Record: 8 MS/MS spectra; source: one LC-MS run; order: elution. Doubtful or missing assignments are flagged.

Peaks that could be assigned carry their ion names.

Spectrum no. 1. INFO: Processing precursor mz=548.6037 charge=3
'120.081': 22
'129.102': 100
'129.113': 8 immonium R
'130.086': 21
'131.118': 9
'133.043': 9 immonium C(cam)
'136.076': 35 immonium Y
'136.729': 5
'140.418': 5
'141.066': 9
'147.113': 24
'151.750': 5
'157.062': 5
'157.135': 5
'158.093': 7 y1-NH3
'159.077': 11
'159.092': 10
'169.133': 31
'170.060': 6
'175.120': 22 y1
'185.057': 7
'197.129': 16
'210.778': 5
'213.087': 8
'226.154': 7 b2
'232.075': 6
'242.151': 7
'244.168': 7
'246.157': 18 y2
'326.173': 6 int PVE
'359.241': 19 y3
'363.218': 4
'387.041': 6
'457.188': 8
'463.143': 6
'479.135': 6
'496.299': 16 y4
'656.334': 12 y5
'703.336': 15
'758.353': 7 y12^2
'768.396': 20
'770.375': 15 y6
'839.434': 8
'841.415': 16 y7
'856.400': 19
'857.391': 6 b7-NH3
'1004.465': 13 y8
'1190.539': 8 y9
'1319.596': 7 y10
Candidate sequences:
* KPVEE[+57.0215]YANC[+57.0215]HLAR: moderate, 65%
* KPVE[+57.0215]EYANC[+57.0215]HLAR: very low, 10%
These differ only in where the modification sits.

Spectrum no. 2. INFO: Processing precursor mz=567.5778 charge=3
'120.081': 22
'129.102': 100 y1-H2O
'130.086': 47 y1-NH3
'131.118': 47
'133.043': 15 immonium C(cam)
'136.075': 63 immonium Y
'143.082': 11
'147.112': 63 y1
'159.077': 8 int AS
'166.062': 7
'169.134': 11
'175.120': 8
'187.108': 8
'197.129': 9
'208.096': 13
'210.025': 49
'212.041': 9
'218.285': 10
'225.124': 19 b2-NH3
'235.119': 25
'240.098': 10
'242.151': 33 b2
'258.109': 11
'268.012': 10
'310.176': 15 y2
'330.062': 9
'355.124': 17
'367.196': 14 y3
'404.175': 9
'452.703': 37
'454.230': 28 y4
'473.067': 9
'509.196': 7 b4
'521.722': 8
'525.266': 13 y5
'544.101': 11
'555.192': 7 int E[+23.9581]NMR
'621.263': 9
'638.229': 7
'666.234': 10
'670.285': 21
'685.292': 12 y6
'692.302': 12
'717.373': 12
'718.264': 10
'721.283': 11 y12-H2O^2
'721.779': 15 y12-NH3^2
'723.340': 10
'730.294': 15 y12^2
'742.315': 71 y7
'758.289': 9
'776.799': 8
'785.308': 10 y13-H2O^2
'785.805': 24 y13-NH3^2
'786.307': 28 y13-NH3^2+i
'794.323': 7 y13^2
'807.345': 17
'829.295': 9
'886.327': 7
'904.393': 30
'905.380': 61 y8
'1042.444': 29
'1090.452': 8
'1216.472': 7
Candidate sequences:
* IQENMRYGC[+57.0215]ASGYK plus an aluminium ion in place of three protons (+23.958 Da), site not determined: high, 90%

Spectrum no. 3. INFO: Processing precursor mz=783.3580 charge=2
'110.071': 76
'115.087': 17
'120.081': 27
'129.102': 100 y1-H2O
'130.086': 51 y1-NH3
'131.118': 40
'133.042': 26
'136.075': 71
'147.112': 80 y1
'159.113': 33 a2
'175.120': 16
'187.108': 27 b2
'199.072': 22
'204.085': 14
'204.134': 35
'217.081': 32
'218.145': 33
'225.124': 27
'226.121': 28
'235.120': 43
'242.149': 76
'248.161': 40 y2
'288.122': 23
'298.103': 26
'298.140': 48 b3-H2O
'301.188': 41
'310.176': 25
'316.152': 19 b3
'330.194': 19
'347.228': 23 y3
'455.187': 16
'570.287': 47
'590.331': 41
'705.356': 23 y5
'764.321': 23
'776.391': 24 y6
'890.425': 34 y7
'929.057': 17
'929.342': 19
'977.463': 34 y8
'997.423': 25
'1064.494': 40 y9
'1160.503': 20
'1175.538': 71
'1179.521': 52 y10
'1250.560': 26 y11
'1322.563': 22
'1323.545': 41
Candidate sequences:
* VSEADSSNAD[+57.0215]WVTK: low, 40%

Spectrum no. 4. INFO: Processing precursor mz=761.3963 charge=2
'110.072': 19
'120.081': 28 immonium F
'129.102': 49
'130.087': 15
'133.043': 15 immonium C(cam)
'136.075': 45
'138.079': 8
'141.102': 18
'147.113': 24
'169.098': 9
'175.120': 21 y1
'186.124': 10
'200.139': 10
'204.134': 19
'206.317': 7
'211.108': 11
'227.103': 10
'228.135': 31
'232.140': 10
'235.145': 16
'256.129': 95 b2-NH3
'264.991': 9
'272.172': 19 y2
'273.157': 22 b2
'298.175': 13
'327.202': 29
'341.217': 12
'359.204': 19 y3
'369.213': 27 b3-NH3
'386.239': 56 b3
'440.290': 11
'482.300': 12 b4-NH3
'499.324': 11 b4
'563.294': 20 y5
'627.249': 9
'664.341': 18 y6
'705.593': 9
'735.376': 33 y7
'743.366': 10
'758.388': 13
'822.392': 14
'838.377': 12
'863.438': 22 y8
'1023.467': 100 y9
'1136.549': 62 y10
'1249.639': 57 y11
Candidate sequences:
* SK[+57.0215]LIC[+57.0215]QATGFSPR: low, 45%
* [+57.0215]-SKLIC[+57.0215]QATGFSPR: very low, 25%
These differ only in where the modification sits.

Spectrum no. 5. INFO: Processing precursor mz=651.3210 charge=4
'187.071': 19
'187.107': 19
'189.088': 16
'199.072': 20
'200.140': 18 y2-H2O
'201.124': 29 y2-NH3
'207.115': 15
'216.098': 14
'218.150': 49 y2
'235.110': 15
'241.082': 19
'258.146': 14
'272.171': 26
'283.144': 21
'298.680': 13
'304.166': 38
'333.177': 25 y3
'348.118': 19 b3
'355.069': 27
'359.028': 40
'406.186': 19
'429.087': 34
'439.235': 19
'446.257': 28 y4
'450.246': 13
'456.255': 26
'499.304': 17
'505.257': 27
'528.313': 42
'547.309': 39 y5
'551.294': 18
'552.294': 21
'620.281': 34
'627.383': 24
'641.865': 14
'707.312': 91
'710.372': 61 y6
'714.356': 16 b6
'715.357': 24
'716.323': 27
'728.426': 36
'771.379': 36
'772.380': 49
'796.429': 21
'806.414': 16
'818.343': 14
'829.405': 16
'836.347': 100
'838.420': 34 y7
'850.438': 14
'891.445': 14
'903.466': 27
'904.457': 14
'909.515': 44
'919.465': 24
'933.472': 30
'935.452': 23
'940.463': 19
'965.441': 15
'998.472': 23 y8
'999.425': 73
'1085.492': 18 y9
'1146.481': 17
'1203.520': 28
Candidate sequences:
* [+42.0106]-GM[+15.9949]TRPLSTLISSSQSC[+57.0215]QYTLDAK: very low, 25%

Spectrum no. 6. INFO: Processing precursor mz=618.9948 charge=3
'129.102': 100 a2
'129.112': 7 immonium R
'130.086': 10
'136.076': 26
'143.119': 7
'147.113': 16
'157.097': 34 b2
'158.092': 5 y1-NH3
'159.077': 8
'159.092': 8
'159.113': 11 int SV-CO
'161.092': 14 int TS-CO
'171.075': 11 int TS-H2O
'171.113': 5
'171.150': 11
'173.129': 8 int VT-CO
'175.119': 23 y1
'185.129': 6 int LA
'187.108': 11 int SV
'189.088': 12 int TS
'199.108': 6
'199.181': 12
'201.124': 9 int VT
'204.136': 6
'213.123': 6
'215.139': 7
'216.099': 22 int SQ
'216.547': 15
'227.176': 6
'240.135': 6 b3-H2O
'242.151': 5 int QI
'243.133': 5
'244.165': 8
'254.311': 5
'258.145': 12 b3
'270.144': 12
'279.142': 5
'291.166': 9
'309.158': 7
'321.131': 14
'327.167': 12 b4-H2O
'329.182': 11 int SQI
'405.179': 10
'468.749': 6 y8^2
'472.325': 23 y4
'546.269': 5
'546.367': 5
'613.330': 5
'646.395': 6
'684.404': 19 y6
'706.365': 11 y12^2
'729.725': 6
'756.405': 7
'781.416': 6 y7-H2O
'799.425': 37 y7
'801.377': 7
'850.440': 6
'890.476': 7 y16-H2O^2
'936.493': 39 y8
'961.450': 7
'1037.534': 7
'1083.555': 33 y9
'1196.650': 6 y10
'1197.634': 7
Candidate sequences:
* GVTSVSQIFHS[+27.9949]PDLAIR: high, 90%
Elemental formula: C82H131N23O26
Theoretical neutral mass: 1853.9636 Da
Precursor mass error: -0.5 ppm
Share of listed intensity explained: 63%

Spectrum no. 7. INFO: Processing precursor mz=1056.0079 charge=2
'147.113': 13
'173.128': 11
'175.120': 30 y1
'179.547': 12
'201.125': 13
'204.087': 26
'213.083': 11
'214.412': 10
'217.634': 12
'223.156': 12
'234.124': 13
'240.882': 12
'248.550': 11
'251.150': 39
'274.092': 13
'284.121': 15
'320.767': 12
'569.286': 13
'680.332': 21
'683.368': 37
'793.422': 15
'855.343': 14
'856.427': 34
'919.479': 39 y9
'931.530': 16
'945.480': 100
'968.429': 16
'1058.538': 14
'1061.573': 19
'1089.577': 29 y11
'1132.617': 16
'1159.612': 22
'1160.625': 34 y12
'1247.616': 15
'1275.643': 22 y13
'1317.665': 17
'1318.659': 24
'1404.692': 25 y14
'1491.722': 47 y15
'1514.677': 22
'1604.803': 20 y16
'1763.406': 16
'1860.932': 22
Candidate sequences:
* AGAFC[+57.0215]LSEDAGLGISSTAS[+27.9949]LR: very low, 10%
* AGAFC[+57.0215]LSEDAGLGIS[+27.9949]STASLR: very low, 10%
* AGAFC[+57.0215]LSEDAGLGISS[+27.9949]TASLR: very low, 10%
* AGAFC[+57.0215]LSEDAGLGISST[+27.9949]ASLR: very low, 5%
These differ only in where the modification sits.

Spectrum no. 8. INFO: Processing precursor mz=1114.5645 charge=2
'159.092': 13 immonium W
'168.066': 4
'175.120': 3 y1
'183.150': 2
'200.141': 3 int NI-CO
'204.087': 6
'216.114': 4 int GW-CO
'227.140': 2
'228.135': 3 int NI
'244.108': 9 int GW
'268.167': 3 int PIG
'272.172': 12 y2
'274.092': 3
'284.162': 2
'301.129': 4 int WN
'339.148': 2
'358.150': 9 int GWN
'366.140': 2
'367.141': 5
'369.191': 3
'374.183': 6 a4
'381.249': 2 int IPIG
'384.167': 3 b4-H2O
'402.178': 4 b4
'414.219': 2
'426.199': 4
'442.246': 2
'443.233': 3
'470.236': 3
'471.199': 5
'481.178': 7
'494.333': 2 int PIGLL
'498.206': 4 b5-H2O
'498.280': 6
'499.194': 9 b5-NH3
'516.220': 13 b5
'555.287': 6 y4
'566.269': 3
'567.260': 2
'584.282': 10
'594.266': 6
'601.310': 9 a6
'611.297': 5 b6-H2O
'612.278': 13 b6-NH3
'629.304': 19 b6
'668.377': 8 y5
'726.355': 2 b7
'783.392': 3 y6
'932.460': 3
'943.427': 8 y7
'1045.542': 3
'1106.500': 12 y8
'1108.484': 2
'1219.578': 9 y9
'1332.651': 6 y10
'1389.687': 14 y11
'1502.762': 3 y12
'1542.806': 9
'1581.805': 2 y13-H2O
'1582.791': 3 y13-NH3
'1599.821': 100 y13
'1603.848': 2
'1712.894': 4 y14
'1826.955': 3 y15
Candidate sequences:
* SAGWNIPIGLLYC[+57.0215]DLPE[+57.0215]PR: moderate, 75%

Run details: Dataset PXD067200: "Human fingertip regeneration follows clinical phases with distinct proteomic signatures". The sample was prepared from Homo sapiens. Sample conditions: material: wound fluid; clinical group: fingertip amputation wound; treatment: silicone finger cap. Protease: trypsin. Note that the instrument was Q Exactive HF.